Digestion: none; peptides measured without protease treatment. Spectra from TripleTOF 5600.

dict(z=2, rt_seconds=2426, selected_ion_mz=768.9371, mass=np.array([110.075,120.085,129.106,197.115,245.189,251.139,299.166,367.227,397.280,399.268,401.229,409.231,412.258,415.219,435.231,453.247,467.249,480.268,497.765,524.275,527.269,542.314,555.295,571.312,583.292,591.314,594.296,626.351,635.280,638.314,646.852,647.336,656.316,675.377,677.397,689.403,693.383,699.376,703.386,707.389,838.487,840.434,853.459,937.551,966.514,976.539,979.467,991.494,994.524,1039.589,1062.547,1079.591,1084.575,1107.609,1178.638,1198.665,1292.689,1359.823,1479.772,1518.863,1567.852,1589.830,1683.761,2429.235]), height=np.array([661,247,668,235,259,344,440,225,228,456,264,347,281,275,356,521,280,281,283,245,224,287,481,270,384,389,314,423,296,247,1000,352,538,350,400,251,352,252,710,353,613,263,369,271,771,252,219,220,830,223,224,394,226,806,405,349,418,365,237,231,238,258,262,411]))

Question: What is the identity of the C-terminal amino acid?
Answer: Leucine or isoleucine, symbol L/I.

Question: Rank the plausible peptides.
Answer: [-17.0265]-QVKNFVASHIANIL
ID confidence: almost certain

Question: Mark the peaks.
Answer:
110.075	imm(H)
245.189	y2
412.258	y4-H2O
435.231	b4-H2O
453.247	b4
497.765	b9++
583.292	b5-NH3
591.314	y11-NH3++
646.852	b12++
699.376	b6
703.386	b13++
838.487	y8
840.434	b8-NH3
937.551	y9
966.514	a9
994.524	b9
1107.609	b10
1178.638	b11
1198.665	y11
1292.689	b12

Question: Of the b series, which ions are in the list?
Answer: b4, b6, b9, b10, b11, b12 and b13.

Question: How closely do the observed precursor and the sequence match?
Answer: Theoretical m/z 768.9303; mass error +8.9 ppm.

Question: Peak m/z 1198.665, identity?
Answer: The annotation at m/z 1198.665 is y11, which stands for the last 11 residues (NFVASHIANIL), charge 1+.